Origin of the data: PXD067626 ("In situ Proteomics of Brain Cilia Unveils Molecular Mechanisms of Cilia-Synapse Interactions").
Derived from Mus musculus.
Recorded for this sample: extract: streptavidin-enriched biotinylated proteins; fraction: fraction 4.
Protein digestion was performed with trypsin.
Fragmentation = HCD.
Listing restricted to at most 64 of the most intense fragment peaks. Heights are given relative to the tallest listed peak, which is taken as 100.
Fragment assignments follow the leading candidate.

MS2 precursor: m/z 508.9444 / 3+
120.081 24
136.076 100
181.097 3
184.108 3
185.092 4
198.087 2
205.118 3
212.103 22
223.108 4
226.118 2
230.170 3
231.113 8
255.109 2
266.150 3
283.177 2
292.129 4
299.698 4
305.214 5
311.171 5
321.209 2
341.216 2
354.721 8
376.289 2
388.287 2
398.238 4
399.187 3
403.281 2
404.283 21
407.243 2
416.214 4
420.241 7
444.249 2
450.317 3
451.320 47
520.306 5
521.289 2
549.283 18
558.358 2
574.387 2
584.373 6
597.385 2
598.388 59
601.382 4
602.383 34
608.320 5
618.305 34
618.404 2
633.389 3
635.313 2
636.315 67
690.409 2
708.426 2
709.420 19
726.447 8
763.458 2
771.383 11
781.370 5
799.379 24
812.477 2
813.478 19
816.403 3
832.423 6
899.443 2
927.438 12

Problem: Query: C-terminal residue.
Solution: Lysine (K)

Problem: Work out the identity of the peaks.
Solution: y(1) 451.320, y(2) 598.388, y(2)(2+) 299.698, y(3) 726.447, b(1) 420.241, b(2) 549.283, b(3) 636.315, b(4) 799.379, b(5) 927.438, y(3)-17 709.420, b(3)-18 618.305, b(4)-18 781.370, a(2) 521.289, a(3) 608.320, a(4) 771.383, a(5) 899.443, internal YQ 292.129, imm. F 120.081, imm. Y 136.076, cleaved tag 305.214

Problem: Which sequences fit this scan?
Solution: [TMTpro]-DESYQFK[TMTpro]
ID confidence: 0.99

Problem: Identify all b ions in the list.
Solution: b1, b2, b3, b4 and b5.